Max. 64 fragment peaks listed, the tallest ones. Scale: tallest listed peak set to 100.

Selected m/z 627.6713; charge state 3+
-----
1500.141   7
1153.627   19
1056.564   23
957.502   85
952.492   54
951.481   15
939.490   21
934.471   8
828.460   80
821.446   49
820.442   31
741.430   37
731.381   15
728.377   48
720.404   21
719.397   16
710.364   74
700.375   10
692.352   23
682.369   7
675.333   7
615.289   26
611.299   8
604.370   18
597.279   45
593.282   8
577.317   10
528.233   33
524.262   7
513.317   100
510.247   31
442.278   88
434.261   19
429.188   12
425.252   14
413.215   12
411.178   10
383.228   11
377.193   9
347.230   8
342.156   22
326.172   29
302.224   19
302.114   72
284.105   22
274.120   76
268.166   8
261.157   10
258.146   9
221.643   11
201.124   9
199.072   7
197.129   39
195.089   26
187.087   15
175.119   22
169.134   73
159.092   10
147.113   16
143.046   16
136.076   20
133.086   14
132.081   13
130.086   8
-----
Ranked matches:
  GHFSVSIPVESDIAPVAR, probability 0.99
Theoretical neutral mass: 1879.9792 Da | Bonds covered: 12 of 17 | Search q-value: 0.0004 | Measured neutral mass: 1879.992 Da | Residues the ladder does not order: G1-H2, V5-S6, D12-I13, P15-A17
Ion assignments: 175.119 y1 | 442.278 y4 | 221.643 y4++ | 513.317 y5 | 741.430 y7 | 828.460 y8 | 957.502 y9 | 1056.564 y10 | 1153.627 y11 | 577.317 y11++ | 195.089 b2 | 342.156 b3 | 429.188 b4 | 615.289 b6 | 728.377 b7 | 413.215 b8++ | 425.252 y4-NH3 | 939.490 y9-H2O | 411.178 b4-H2O | 510.247 b5-H2O | 597.279 b6-H2O | 710.364 b7-H2O | 700.375 a7 | 169.134 int(PV-CO) | 197.129 int(PV) | 201.124 int(SI) | 268.166 int(APV) | 326.172 int(PVE) | 528.233 int(PVESD)
Likely co-fragmented peptide: DWMTDGISSLK (2+), giving 147.113 y1 | 302.114 b2 | 347.230 y3 | 434.261 y4 | 604.370 y6 | 719.397 y7 | 820.442 y8 | 951.481 y9

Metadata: organism=Ursus arctos arctos. The proteins underwent trypsin digestion. The measurements used Q Exactive HF as the mass spectrometer and HCD for fragmentation.